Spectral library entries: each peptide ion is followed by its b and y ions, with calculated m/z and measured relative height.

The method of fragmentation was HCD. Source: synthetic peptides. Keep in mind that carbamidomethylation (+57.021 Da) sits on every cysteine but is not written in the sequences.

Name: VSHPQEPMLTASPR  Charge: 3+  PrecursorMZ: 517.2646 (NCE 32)
peak 175.119 / 6 <y1>
peak 180.106 / 1 <y3^2>
peak 187.108 / 1 <b2>
peak 215.624 / 1 <y4^2>
peak 266.148 / 4 <y5^2>
peak 272.172 / 7 <y2>
peak 275.143 / 1 <b5^2>
peak 322.690 / 1 <y6^2>
peak 324.167 / 14 <b3>
peak 339.664 / 6 <b6^2>
peak 359.204 / 27 <y3>
peak 388.190 / 38 <b7^2>
peak 421.219 / 1 <b4>
peak 430.241 / 47 <y4>
peak 436.737 / 3 <y8^2>
peak 453.711 / 4 <b8^2>
peak 510.253 / 1 <b9^2>
peak 531.289 / 100 <y5>
peak 549.278 / 10 <b5>
peak 560.776 / 2 <b10^2>
peak 596.295 / 1 <b11^2>
peak 613.814 / 1 <y11^2>
peak 644.373 / 46 <y6>
peak 678.321 / 37 <b6>
peak 872.466 / 3 <y8>
peak 906.414 / 39 <b8>
peak 1001.508 / 1 <y9>
peak 1019.498 / 6 <b9>
peak 1120.546 / 1 <b10>

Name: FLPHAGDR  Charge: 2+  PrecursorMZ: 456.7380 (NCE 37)
peak 175.119 / 35 <y1>
peak 261.160 / 4 <b2>
peak 278.135 / 100 <y5^2>
peak 290.146 / 1 <y2>
peak 326.662 / 31 <y6^2>
peak 347.167 / 16 <y3>
peak 383.204 / 1 <y7^2>
peak 418.204 / 75 <y4>
peak 555.263 / 34 <y5>
peak 652.316 / 66 <y6>
peak 765.400 / 1 <y7>

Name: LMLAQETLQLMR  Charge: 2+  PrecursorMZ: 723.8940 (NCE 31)
peak 175.119 / 17 <y1>
peak 245.132 / 100 <b2>
peak 306.159 / 13 <y2>
peak 358.216 / 31 <b3>
peak 419.243 / 16 <y3>
peak 429.253 / 7 <b4>
peak 509.771 / 3 <y8^2>
peak 545.290 / 2 <y9^2>
peak 547.302 / 22 <y4>
peak 557.312 / 2 <b5>
peak 601.832 / 2 <y10^2>
peak 660.386 / 20 <y5>
peak 667.352 / 1 <y11^2>
peak 686.354 / 2 <b6>
peak 761.434 / 48 <y6>
peak 787.402 / 1 <b7>
peak 890.476 / 65 <y7>
peak 1018.535 / 75 <y8>
peak 1028.544 / 1 <b9>
peak 1089.572 / 94 <y9>
peak 1202.656 / 53 <y10>
peak 1333.697 / 5 <y11>

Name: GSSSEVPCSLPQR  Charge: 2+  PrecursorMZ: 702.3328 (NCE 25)
peak 145.061 / 1 <b2>
peak 175.119 / 1 <y1>
peak 232.093 / 1 <b3>
peak 303.178 / 1 <y2>
peak 319.125 / 1 <b4>
peak 380.692 / 1 <y6^2>
peak 400.230 / 21 <y3>
peak 429.219 / 13 <y7^2>
peak 448.167 / 9 <b5>
peak 478.753 / 4 <y8^2>
peak 513.314 / 3 <y4>
peak 543.274 / 1 <y9^2>
peak 547.236 / 17 <b6>
peak 586.790 / 1 <y10^2>
peak 600.346 / 3 <y5>
peak 630.306 / 1 <y11^2>
peak 644.289 / 1 <b7>
peak 673.822 / 1 <y12^2>
peak 760.377 / 2 <y6>
peak 804.319 / 1 <b8>
peak 857.430 / 100 <y7>
peak 891.351 / 1 <b9>
peak 956.498 / 10 <y8>
peak 1004.435 / 3 <b10>
peak 1085.541 / 3 <y9>
peak 1101.488 / 1 <b11>
peak 1172.573 / 1 <y10>
peak 1229.547 / 1 <b12>
peak 1259.605 / 1 <y11>

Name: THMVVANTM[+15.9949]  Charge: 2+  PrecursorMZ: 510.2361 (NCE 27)
peak 166.053 / 100 <y1>
peak 239.114 / 60 <b2>
peak 267.101 / 85 <y2>
peak 284.649 / 1 <b5^2>
peak 320.168 / 1 <b6^2>
peak 370.154 / 46 <b3>
peak 377.189 / 2 <b7^2>
peak 381.144 / 10 <y3>
peak 427.713 / 6 <b8^2>
peak 452.181 / 8 <y4>
peak 469.223 / 72 <b4>
peak 551.249 / 3 <y5>
peak 568.291 / 47 <b5>
peak 639.328 / 33 <b6>
peak 650.318 / 1 <y6>
peak 753.371 / 29 <b7>
peak 781.358 / 1 <y7>
peak 854.419 / 15 <b8>

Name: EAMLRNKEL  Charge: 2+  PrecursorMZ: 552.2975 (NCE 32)
peak 132.102 / 13 <y1>
peak 201.087 / 43 <b2>
peak 261.145 / 5 <y2>
peak 330.195 / 1 <y5^2>
peak 332.127 / 11 <b3>
peak 389.239 / 4 <y3>
peak 422.229 / 15 <b7^2>
peak 445.212 / 1 <b4>
peak 452.258 / 20 <y7^2>
peak 486.750 / 100 <b8^2>
peak 487.776 / 23 <y8^2>
peak 503.282 / 4 <y4>
peak 601.313 / 11 <b5>
peak 659.383 / 34 <y5>
peak 715.356 / 14 <b6>
peak 772.468 / 45 <y6>
peak 843.451 / 56 <b7>
peak 903.508 / 57 <y7>
peak 972.493 / 11 <b8>
peak 974.545 / 12 <y8>

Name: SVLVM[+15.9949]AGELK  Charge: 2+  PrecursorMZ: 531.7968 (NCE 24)
peak 147.113 / 5 <y1>
peak 187.108 / 58 <b2>
peak 260.197 / 8 <y2>
peak 300.192 / 35 <b3>
peak 382.205 / 9 <y7^2>
peak 389.239 / 2 <y3>
peak 399.260 / 10 <b4>
peak 438.747 / 72 <y8^2>
peak 446.261 / 8 <y4>
peak 488.281 / 1 <y9^2>
peak 517.298 / 14 <y5>
peak 664.333 / 65 <y6>
peak 763.402 / 59 <y7>
peak 803.397 / 3 <b8>
peak 876.486 / 100 <y8>
peak 916.481 / 5 <b9>

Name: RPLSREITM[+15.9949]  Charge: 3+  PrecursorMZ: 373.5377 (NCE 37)
peak 166.053 / 41 <y1>
peak 254.161 / 29 <b2>
peak 267.101 / 5 <y2>
peak 305.693 / 54 <b5^2>
peak 367.245 / 14 <b3>
peak 370.214 / 100 <b6^2>
peak 426.756 / 12 <b7^2>
peak 454.277 / 18 <b4>
peak 477.280 / 2 <b8^2>

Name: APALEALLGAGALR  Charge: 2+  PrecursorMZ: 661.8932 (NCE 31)
peak 169.097 / 43 <b2>
peak 175.119 / 17 <y1>
peak 240.134 / 45 <b3>
peak 288.203 / 5 <y2>
peak 353.218 / 27 <b4>
peak 416.262 / 18 <y4>
peak 482.261 / 35 <b5>
peak 487.299 / 12 <y5>
peak 544.320 / 100 <y6>
peak 553.298 / 23 <b6>
peak 626.375 / 32 <y13^2>
peak 657.404 / 70 <y7>
peak 666.382 / 23 <b7>
peak 770.488 / 48 <y8>
peak 779.466 / 11 <b8>
peak 836.488 / 5 <b9>
peak 841.525 / 66 <y9>
peak 970.568 / 73 <y10>
peak 1083.652 / 32 <y11>
peak 1154.689 / 29 <y12>

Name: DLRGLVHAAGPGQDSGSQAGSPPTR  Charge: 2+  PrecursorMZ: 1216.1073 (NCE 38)
peak 175.119 / 35 <y1>
peak 229.118 / 5 <b2>
peak 385.219 / 13 <b3>
peak 470.272 / 51 <y4>
peak 555.325 / 8 <b5>
peak 557.304 / 10 <y5>
peak 614.326 / 10 <y6>
peak 654.393 / 12 <b6>
peak 685.363 / 11 <y7>
peak 694.357 / 6 <b14^2>
peak 766.384 / 6 <b16^2>
peak 791.452 / 12 <b7>
peak 862.489 / 10 <b8>
peak 889.414 / 8 <y19^2>
peak 933.526 / 14 <b9>
peak 990.548 / 11 <b10>
peak 1044.507 / 76 <y11>
peak 1158.594 / 100 <y24^2>
peak 1159.534 / 7 <y12>
peak 1272.681 / 11 <b13>
peak 1387.708 / 19 <b14>

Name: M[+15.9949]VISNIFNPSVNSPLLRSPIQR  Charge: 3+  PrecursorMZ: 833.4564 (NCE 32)
peak 175.119 / 36 <y1>
peak 247.111 / 47 <b2>
peak 360.195 / 50 <b3>
peak 674.354 / 16 <b6>
peak 782.452 / 59 <y14^2>
peak 839.473 / 29 <y15^2>
peak 913.008 / 100 <y16^2>
peak 969.550 / 23 <y17^2>
peak 1026.571 / 29 <y18^2>
peak 1070.087 / 89 <y19^2>
peak 1126.629 / 58 <y20^2>